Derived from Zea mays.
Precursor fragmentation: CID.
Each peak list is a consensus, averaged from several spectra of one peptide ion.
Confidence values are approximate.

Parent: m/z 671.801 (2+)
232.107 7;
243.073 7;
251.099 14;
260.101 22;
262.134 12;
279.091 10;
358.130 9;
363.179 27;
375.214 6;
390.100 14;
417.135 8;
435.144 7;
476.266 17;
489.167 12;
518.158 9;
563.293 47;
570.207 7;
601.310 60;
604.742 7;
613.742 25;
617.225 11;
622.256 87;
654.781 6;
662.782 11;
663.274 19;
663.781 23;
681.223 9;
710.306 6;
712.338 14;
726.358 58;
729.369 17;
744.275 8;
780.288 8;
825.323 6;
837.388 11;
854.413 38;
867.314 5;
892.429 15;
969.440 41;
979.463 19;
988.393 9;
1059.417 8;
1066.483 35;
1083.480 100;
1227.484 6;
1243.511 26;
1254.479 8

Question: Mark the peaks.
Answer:
262.134 y2+
363.179 y3+
476.266 y4+
563.293 y5+
726.358 y6+
854.413 y7+
969.440 y8+
1083.480 y9+
1243.511 y10+
622.256 y10++
260.101 b2+
489.167 b4+
617.225 b5+
780.288 b6+
867.314 b7+
837.388 y7-NH3+
613.742 y10-NH3++
232.107 a2+
662.782 precursor-H2O++
663.274 precursor-NH3++
251.099 internal-YS
358.130 internal-NDQ
390.100 internal-C(cam)ND
518.158 internal-C(cam)NDQ
663.781 precursor-NH3++ 13C

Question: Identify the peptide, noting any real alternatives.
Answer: VC(cam)NDQYSLTDK, 0.99

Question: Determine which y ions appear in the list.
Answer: y2, y3, y4, y5, y6, y7, y8, y9 and y10.